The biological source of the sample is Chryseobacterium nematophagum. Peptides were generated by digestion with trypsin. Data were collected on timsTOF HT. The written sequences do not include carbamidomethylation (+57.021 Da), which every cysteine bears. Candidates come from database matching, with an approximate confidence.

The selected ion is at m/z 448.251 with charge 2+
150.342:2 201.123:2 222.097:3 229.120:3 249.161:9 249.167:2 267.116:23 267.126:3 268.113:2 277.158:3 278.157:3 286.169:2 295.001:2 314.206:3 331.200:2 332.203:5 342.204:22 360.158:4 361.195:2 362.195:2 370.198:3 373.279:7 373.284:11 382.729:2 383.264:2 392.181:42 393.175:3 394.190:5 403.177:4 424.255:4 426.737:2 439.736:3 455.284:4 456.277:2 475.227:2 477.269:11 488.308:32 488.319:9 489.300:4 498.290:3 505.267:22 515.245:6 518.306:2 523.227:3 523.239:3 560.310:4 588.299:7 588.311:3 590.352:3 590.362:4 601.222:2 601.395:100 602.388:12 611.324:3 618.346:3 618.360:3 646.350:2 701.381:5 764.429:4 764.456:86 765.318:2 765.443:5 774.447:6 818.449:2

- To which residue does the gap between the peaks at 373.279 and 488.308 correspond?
  The gap comes to 115.029. The residue that fits is aspartate (D), residue mass 115.027.

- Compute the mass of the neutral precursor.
  894.487 Da, calculated as (m/z − 1.00728) × 2.

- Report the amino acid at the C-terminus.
  K, that is, lysine.

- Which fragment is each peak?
  373.279 [y3 +ILK]; 488.308 [y4 +D]; 601.395 [y5 +I]; 764.456 [y6 +Y]; 382.729 [y6++]; 523.227 [b4]; 267.116 [a2]; 439.736 [precursor-NH3++]; 201.123 [internal ID-CO]; 229.120 [internal ID]; 342.204 [internal IDI]; 392.181 [internal YID]; 455.284 [internal IDIL]; 505.267 [internal YIDI]

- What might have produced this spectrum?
  MYIDILK
Confidence: 0.95

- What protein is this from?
  Peptidase M12A domain-containing protein (D1631_10495, A0A3M7THF3), residues 608 to 614; number of other genes with the same peptide: 1.